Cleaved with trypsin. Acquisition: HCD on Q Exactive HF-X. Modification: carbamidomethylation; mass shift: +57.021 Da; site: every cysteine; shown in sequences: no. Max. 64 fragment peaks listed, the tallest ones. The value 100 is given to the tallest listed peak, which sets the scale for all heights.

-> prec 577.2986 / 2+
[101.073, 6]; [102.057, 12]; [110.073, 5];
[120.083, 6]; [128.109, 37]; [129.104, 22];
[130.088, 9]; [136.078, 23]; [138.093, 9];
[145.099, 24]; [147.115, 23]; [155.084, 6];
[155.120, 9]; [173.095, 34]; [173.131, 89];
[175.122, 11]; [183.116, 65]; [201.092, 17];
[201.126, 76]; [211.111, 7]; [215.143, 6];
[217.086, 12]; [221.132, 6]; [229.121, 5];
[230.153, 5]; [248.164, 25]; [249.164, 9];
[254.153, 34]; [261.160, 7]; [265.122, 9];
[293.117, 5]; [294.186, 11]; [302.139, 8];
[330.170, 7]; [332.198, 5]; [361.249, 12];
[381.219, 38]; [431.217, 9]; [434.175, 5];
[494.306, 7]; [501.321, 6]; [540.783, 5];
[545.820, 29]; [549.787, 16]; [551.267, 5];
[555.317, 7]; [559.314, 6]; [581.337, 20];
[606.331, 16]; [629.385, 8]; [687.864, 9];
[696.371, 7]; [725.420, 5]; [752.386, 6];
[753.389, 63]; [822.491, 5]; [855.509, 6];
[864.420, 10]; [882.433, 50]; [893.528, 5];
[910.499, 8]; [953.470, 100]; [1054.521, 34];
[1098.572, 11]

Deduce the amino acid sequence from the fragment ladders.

The 2+ precursor at m/z 577.2986 corresponds to a neutral mass of 1152.583 Da.

Reading the y ions from the C-terminus, with water plus a proton (19.018) as the start:
y1 147.115: +128.097 = K
y2 294.186: +147.071 = F
y3 381.219: +87.033 = S
y4 494.306: +113.087 = L/I
y5 581.337: +87.031 = S
y6 696.371: +115.034 = D
y7 753.389: +57.018 = G
y8 882.433: +129.044 = E
y9 953.470: +71.037 = A
y10 1054.521: +101.051 = T
From the end of the y ladder to the whole peptide (MH+): 99.07 = V

This spectrum was matched to VTAEGDSISFK, which has a computed mass of 1152.566 Da. The mass differences alone cannot distinguish L from I.

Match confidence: very strong
Peak assignments:
  147.115 y_1
  294.186 y_2
  381.219 y_3
  494.306 y_4
  581.337 y_5
  696.371 y_6
  753.389 y_7
  882.433 y_8
  953.470 y_9
  1054.521 y_10
  201.126 b_2
  129.104 y_1-H2O
  130.088 y_1-NH3
  864.420 y_8-H2O
  183.116 b_2-H2O
  254.153 b_3-H2O
  173.131 a_2
  145.099 int. TA-CO
  155.084 int. TA-H2O
  173.095 int. TA
  302.139 int. TAE
  102.057 E immonium
  120.083 F immonium